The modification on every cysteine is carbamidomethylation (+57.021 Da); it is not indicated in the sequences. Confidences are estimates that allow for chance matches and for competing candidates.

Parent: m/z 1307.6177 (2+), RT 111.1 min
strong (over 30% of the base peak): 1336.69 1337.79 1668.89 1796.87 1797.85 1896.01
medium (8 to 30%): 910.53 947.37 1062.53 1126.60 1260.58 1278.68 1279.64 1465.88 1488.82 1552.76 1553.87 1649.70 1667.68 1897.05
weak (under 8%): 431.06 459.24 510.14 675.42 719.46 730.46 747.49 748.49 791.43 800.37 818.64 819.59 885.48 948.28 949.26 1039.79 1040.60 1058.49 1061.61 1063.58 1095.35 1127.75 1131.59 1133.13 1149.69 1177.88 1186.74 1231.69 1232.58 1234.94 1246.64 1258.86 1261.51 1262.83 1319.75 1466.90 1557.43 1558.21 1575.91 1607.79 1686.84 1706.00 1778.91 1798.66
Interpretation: LFAGCGIVEDSEPISEYEETQIK, confident
Mods: only the fixed ones
Calculated mass: 2613.2156 Da
Matched intensity: 75%
Cleavages seen: 10 of 22
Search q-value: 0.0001
Observed mass: 2613.221 Da
Residues whose order the peaks leave open: L1-I7, P13-I14, E18-K23
Fragment ions: 719.46 = b7 | 730.46 = y6-NH3 | 747.49 = y6 | 800.37 = b8-H2O | 910.53 = y7 | 947.37 = b9 | 948.28 = b9 iso1 | 1062.53 = b10 | 1063.58 = b10 iso1 | 1126.60 = y9 | 1127.75 = y9 iso1 | 1131.59 = b11-H2O | 1149.69 = b11 | 1260.58 = b12-H2O | 1261.51 = b12-H2O iso1 | 1278.68 = b12 | 1279.64 = b12 iso1 | 1319.75 = y11-NH3 | 1336.69 = y11 | 1337.79 = y11 iso1 | 1465.88 = y12 | 1466.90 = y12 iso1 | 1488.82 = b14 | 1552.76 = y13 | 1553.87 = y13 iso1 | 1575.91 = b15 | 1667.68 = y14 | 1686.84 = b16-H2O | 1778.91 = y15-H2O | 1796.87 = y15 | 1797.85 = y15 iso1 | 1896.01 = y16 | 1897.05 = y16 iso1

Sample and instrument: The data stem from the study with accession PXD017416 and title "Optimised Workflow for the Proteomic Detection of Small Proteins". Organism: Bacillus subtilis subsp. subtilis str. 168. Recorded for this sample: strain: 168 trp+; material: cells; extract: trypsin digest; method: LTQ Orbitrap Elite, CID. Peptides were generated by digestion with trypsin. Fragmentation mode: CID. Fragment m/z values are accurate only to about 0.5.